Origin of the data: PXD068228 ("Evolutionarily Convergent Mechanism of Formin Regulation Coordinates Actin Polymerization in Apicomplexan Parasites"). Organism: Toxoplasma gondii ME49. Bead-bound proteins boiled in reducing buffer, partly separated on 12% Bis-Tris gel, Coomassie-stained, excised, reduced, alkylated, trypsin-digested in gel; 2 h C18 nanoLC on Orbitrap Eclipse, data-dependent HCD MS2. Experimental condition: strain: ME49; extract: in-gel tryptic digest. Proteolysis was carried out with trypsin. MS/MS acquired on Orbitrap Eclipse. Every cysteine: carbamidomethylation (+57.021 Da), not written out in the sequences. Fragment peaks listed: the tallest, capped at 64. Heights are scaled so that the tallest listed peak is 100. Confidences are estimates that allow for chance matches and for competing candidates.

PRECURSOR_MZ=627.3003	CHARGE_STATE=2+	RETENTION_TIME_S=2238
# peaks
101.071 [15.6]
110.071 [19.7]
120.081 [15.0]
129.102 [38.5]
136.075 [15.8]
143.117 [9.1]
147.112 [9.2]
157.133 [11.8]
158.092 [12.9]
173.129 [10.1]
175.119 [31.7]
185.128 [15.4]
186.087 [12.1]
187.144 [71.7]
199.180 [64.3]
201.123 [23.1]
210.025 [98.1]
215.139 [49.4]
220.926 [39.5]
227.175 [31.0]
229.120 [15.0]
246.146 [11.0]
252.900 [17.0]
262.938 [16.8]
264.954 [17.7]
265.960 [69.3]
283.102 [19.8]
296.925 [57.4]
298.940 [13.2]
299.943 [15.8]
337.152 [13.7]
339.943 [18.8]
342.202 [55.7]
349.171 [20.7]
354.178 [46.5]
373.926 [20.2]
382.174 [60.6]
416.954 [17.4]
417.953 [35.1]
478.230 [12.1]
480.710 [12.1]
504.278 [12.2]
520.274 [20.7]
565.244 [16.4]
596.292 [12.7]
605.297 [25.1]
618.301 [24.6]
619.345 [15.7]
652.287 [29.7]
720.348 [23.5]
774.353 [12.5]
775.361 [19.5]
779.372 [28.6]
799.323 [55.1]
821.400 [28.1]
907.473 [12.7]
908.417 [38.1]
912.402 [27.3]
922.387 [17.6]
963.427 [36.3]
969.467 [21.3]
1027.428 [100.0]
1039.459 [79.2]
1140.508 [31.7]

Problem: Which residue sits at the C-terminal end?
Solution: It is serine (S).

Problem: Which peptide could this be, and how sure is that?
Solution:
- ILDIM(+15.99)SSEKDS (99%)

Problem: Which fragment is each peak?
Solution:
| m/z | ion |
|---|---|
| 199.180 | a2+ |
| 227.175 | b2+ |
| 342.202 | b3+ |
| 349.171 | y3+ |
| 565.244 | y5+ |
| 618.301 | precursor-H2O++ |
| 652.287 | y6+ |
| 799.323 | y7+ |
| 912.402 | y8+ |
| 963.427 | y9-CH4SO+ |
| 1027.428 | y9+ |
| 1140.508 | y10+ |

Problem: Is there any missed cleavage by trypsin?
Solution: n = 1; after K9.

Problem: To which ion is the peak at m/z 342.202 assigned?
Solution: The ion b3+ accounts for m/z 342.202: the first 3 residues (ILD), charge 1+.

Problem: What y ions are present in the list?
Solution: y3, y5, y6, y7, y8, y9 and y10.